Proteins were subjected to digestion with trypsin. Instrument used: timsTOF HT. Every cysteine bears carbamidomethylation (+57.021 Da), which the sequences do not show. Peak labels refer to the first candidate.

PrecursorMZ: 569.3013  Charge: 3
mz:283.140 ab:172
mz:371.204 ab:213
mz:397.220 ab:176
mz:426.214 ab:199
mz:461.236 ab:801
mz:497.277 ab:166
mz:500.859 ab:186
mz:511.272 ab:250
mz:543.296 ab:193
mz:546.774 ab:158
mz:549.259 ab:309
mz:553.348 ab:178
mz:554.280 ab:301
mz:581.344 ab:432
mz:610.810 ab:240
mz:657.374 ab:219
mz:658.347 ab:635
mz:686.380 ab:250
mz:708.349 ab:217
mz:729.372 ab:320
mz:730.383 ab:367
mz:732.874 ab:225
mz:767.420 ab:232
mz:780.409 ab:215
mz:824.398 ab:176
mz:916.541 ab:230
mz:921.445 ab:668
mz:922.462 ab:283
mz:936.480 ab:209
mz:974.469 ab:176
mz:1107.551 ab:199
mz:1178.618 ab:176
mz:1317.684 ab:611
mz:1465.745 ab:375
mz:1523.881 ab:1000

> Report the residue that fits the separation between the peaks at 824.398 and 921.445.
Spacing 97.047 -> proline (P), residue mass 97.053.

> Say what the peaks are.
824.40 is y6, 921.45 is y7, 461.24 is y7^2, 1107.55 is y8, 554.28 is y8^2, 610.81 is y9^2, 1317.68 is y10, 732.87 is y11^2, 780.41 is b12^2, 371.20 is b3-H2O, 581.34 is b5-H2O, 767.42 is b6-H2O, 1178.62 is b9-H2O, 658.35 is b10-H2O^2, 549.26 is internal PQWH

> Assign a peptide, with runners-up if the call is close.
QLFPIWPQWHPEK 0.99

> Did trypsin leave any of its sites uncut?
Count: 0.

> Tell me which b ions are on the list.
b12.